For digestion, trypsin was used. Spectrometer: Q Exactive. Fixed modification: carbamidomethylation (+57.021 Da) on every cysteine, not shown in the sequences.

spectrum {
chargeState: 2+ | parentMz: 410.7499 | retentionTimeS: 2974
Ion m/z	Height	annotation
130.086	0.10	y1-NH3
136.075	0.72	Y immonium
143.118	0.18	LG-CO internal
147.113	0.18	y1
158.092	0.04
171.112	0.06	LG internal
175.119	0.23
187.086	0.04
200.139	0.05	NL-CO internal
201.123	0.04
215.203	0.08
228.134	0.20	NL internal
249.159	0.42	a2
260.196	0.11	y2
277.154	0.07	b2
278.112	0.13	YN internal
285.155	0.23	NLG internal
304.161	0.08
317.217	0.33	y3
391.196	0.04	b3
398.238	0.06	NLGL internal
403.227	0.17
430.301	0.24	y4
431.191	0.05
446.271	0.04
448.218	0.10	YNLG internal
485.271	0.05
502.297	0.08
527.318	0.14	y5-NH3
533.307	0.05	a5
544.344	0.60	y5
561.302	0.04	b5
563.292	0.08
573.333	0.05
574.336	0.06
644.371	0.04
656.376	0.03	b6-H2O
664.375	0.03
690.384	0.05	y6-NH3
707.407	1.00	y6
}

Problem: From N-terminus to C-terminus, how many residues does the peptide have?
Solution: It contains 7 residues.

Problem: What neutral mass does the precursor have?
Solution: Computed: 819.485 Da. Method: (m/z − 1.00728) × 2.

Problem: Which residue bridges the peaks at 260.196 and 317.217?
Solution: With a residue mass of 57.021, glycine (G) matches the gap of 57.021.

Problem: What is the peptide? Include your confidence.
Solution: LYNLGLK
Est. probability: 0.99
Competing matches: none

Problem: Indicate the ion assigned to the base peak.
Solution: m/z: 707.407 | Ion: y6 | Description: the last 6 residues (YNLGLK), charge 1+